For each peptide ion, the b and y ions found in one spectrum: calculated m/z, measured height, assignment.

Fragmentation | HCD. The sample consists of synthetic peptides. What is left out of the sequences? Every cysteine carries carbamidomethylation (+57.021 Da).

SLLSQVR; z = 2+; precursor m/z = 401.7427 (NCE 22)
175.119 2 "y1"
201.123 40 "b2"
274.187 2 "y2"
301.685 11 "y5(2+)"
314.207 4 "b3"
358.227 2 "y6(2+)"
401.239 1 "b4"
402.246 7 "y3"
489.278 45 "y4"
529.298 1 "b5"
602.362 100 "y5"
628.366 1 "b6"
715.446 1 "y6"

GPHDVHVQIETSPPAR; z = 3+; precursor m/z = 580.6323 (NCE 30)
155.081 5 "b2"
175.119 8 "y1"
220.634 11 "y4(2+)"
264.150 1 "y5(2+)"
292.140 7 "b3"
314.674 1 "y6(2+)"
322.151 27 "b6(2+)"
343.209 9 "y3"
371.685 23 "b7(2+)"
407.167 10 "b4"
435.714 100 "b8(2+)"
440.262 55 "y4"
492.257 25 "b9(2+)"
499.767 2 "y9(2+)"
506.236 8 "b5"
527.294 35 "y5"
549.301 1 "y10(2+)"
556.778 20 "b10(2+)"
607.302 7 "b11(2+)"
617.831 7 "y11(2+)"
628.341 67 "y6"
643.295 29 "b6"
650.818 4 "b12(2+)"
667.365 6 "y12(2+)"
724.878 10 "y13(2+)"
742.363 22 "b7"
757.384 64 "y7"
793.408 22 "y14(2+)"
870.468 51 "y8"
983.506 3 "b9"
998.527 19 "y9"
1097.595 5 "y10"
1112.548 2 "b10"
1234.654 1 "y11"
1300.628 1 "b12"

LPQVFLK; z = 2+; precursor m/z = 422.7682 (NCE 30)
147.113 17 "y1"
211.144 6 "b2"
260.197 6 "y2"
339.203 2 "b3"
366.226 100 "y6(2+)"
407.265 9 "y3"
438.271 2 "b4"
506.334 12 "y4"
585.340 7 "b5"
634.392 17 "y5"
731.445 34 "y6"

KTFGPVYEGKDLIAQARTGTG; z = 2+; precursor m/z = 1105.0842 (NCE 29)
377.218 8 "b3"
434.240 13 "b4"
491.257 13 "y5"
562.294 23 "y6"
630.361 25 "b6"
690.353 26 "y7"
708.876 8 "y14(2+)"
761.390 62 "y8"
790.407 12 "y15(2+)"
793.424 15 "b7"
874.474 20 "y9"
888.468 47 "y17(2+)"
916.979 85 "y18(2+)"
922.467 32 "b8"
938.010 12 "b17(2+)"
979.488 9 "b9"
987.558 59 "y10"
988.534 27 "b18(2+)"
990.513 100 "y19(2+)"
1041.037 65 "y20(2+)"
1102.585 39 "y11"
1107.583 12 "b10"
1222.610 18 "b11"
1230.680 13 "y12"
1287.702 55 "y13"
1416.744 22 "y14"
1579.807 10 "y15"